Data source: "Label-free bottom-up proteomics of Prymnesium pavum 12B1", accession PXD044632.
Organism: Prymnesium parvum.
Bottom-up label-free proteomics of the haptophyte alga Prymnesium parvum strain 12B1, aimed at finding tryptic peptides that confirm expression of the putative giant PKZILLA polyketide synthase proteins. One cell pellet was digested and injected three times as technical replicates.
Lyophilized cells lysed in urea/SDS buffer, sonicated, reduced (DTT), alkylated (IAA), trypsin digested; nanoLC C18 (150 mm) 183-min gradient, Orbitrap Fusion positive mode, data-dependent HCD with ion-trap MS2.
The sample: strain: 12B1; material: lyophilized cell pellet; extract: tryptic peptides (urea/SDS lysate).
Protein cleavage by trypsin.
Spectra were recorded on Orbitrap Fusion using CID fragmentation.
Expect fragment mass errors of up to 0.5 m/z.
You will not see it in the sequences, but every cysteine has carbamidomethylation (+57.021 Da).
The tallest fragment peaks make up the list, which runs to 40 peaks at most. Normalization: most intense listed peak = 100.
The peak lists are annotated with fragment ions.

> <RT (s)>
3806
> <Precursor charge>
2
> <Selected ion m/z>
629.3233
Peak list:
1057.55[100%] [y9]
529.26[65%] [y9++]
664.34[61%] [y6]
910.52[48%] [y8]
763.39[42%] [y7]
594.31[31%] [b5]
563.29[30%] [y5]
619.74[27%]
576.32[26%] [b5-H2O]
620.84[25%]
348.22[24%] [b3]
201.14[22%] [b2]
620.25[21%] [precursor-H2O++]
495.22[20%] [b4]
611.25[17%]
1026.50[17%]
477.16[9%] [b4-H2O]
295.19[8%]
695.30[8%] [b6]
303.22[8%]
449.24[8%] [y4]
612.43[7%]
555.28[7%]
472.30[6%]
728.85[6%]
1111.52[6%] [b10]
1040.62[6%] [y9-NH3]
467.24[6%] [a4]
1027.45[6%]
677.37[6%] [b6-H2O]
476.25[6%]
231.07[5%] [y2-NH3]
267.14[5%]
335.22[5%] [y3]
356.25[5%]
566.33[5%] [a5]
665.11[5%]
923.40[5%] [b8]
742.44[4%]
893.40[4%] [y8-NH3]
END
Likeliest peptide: TVFFVTNNSTK - 99%
Chemical formula: C57H88N14O18
Calculated monoisotopic mass: 1256.6401 Da
Precursor error: -6.4 ppm
Explained intensity: 78%
Cleavages seen: 8 of 10